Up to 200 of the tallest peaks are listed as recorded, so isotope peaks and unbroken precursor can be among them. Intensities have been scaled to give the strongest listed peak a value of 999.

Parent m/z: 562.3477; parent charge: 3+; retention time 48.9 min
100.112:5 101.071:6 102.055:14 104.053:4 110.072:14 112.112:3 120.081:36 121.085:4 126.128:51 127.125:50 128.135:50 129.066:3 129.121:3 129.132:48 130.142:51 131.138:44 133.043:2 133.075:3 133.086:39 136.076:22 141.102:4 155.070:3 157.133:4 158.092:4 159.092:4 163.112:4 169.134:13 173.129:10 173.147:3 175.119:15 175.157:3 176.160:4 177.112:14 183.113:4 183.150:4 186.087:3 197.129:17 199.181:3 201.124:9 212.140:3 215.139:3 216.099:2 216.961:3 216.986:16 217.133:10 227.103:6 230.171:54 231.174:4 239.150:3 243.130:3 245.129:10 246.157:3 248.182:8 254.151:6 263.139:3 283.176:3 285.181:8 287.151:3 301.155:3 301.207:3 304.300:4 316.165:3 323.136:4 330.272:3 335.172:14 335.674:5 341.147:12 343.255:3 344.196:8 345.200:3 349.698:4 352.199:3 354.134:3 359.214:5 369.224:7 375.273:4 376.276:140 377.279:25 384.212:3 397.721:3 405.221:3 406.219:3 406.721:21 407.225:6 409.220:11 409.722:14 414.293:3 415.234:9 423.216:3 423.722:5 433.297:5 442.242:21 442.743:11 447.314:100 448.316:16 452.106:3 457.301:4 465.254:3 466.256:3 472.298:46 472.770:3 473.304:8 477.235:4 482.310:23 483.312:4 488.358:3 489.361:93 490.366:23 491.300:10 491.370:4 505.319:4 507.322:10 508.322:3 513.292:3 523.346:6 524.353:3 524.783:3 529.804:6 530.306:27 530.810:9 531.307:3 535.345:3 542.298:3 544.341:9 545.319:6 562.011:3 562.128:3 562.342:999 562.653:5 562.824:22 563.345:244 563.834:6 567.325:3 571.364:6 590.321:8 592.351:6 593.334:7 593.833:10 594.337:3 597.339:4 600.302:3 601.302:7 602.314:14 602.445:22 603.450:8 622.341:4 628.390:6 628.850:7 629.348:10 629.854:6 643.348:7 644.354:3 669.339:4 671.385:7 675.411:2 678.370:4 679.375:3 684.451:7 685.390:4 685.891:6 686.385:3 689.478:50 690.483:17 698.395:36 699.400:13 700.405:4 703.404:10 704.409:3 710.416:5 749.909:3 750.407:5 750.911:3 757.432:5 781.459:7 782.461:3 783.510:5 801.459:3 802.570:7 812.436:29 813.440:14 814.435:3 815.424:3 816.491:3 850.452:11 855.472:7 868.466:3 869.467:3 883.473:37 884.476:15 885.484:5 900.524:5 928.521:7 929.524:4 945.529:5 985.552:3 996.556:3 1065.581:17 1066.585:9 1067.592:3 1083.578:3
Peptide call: [TMT6plex]-ELPENALSILK[TMT6plex] (confidence 0.99)
Precursor mass error: +2.1 ppm
Cleavages seen: 9 of 10
Peak labels:
| m/z | ion |
|---|---|
| 102.06 | E immonium |
| 126.13 | reporter |
| 127.13 | reporter |
| 128.14 | reporter |
| 129.13 | reporter |
| 130.14 | reporter |
| 131.14 | reporter |
| 230.17 | tag ion |
| 231.17 | tag ion isotope |
| 323.14 | int. PEN-H2O |
| 341.15 | int. PEN |
| 359.21 | b1 |
| 376.28 | y1 |
| 377.28 | y1 isotope |
| 472.30 | b2 |
| 473.30 | b2 isotope |
| 489.36 | y2 |
| 490.37 | y2 isotope |
| 491.37 | y2 2nd isotope |
| 602.45 | y3 |
| 603.45 | y3 isotope |
| 689.48 | y4 |
| 690.48 | y4 isotope |
| 698.40 | b4 |
| 699.40 | b4 isotope |
| 700.41 | b4 2nd isotope |
| 802.57 | y5 |
| 812.44 | b5 |
| 813.44 | b5 isotope |
| 883.47 | b6 |
| 884.48 | b6 isotope |
| 885.48 | b6 2nd isotope |
| 996.56 | b7 |
| 1065.58 | b8-H2O |
| 1066.59 | b8-H2O isotope |
| 1067.59 | b8-H2O 2nd isotope |

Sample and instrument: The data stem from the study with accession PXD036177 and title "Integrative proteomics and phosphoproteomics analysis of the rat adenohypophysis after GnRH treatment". The sample was taken from Rattus norvegicus. The peptides come from proteins digested with trypsin. For these measurements the instrument was Q Exactive HF and fragmentation was done by HCD.